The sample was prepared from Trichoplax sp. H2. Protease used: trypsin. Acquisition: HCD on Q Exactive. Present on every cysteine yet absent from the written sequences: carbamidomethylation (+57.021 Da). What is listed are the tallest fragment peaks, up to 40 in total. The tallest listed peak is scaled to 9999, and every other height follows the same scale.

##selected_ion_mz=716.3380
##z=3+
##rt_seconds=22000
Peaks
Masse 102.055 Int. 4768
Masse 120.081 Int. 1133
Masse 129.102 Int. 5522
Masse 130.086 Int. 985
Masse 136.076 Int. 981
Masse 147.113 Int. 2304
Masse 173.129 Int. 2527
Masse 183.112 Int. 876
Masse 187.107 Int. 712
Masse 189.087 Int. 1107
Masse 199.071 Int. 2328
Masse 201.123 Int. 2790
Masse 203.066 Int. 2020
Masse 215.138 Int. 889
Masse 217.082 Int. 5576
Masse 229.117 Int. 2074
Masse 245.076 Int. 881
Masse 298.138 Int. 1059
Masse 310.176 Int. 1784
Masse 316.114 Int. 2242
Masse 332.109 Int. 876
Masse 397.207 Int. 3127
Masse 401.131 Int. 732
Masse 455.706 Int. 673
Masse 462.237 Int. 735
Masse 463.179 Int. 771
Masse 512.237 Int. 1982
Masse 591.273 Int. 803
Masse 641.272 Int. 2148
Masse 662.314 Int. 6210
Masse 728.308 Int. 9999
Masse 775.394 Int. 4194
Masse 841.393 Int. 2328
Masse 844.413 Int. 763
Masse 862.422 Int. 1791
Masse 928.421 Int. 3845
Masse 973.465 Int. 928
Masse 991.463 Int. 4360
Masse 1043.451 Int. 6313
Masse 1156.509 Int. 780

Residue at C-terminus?
It is lysine (K).

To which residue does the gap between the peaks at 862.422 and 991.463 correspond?
The residue mass of glutamate (E) is 129.043, which matches the gap of 129.041.

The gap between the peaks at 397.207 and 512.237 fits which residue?
A gap of 115.030 fits aspartate (D), residue mass 115.027.

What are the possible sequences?
KAFDEAISELDSLSEDSYK
Probability correct: 99%

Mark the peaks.
- y6, 728.31
- y9, 1043.45
- b6, 662.31
- internal-SE, 217.08
- y1-18, 129.10
- imm. E, 102.06
- b9, 991.46
- b7, 775.39
- y8, 928.42
- y3, 397.21
- internal-IS, 201.12
- internal-IS-28, 173.13
- internal-SE-18, 199.07
- y7, 841.39
- y1, 147.11
- internal-DEA, 316.11
- y5, 641.27
- internal-LD, 229.12
- internal-DS, 203.07
- y4, 512.24
- b8, 862.42
- y2, 310.18
- imm. F, 120.08
- internal-SE-28, 189.09
- y1-17, 130.09
- imm. Y, 136.08
- b9-18, 973.47
- internal-DE, 245.08
- internal-SED, 332.11
- b2-17, 183.11
- b5, 591.27
- internal-AFDE, 463.18
- b8-18, 844.41
- b4, 462.24
- y8-18(2+), 455.71

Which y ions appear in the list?
y1, y2, y3, y4, y5, y6, y7, y8 and y9.

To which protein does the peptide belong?
14-3-3 domain-containing protein (TRIADDRAFT_63361, B3S468, Trichoplax adhaerens), residues 198 to 216.